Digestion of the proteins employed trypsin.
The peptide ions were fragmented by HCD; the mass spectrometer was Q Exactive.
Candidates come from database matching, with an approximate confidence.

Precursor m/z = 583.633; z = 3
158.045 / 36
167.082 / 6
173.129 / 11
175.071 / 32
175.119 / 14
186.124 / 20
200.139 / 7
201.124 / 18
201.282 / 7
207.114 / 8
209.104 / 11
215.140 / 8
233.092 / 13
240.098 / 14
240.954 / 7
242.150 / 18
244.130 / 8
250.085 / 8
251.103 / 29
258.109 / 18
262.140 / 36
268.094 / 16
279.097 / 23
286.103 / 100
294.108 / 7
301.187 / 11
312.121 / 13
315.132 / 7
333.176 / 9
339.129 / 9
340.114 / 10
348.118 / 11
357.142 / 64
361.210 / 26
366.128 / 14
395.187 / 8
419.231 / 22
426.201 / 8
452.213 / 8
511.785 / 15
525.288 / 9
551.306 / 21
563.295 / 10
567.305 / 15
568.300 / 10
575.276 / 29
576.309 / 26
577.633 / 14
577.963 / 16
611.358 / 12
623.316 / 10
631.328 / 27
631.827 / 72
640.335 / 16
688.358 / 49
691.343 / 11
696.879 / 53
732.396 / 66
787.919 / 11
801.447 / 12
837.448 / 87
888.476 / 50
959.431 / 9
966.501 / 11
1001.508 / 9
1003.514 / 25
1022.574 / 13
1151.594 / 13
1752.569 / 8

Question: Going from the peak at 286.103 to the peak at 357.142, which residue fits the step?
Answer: A residue mass of 71.037, that of alanine (A), matches the observed gap of 71.039.

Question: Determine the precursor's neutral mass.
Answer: Using (m/z − 1.00728) × 3, the mass is 1747.877 Da.

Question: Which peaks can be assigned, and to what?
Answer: b1 = 158.045, int GK = 186.124, int LQ = 242.150, y2-H2O = 244.130, a2 = 258.109, y2 = 262.140, b2-H2O = 268.094, b2 = 286.103, int QEG = 315.132, b3-H2O = 339.129, b3-NH3 = 340.114, b3 = 357.142, y3 = 361.210, y7²⁺ = 419.231, b4-H2O = 452.213, y9²⁺ = 511.785, y10-H2O²⁺ = 567.305, y10²⁺ = 576.309, precursor-H2O³⁺ = 577.633, precursor-NH3³⁺ = 577.963, y5 = 611.358, y11-H2O²⁺ = 631.328, y11-NH3²⁺ = 631.827, y11²⁺ = 640.335, y12-NH3²⁺ = 688.358, int PEHIVD = 691.343, y12²⁺ = 696.879, y13²⁺ = 732.396, y14-NH3²⁺ = 787.919, y7 = 837.448, y9 = 1022.574, y10 = 1151.594

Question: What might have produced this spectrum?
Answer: (fo)-EQALQEGKPEHIVDK 0.85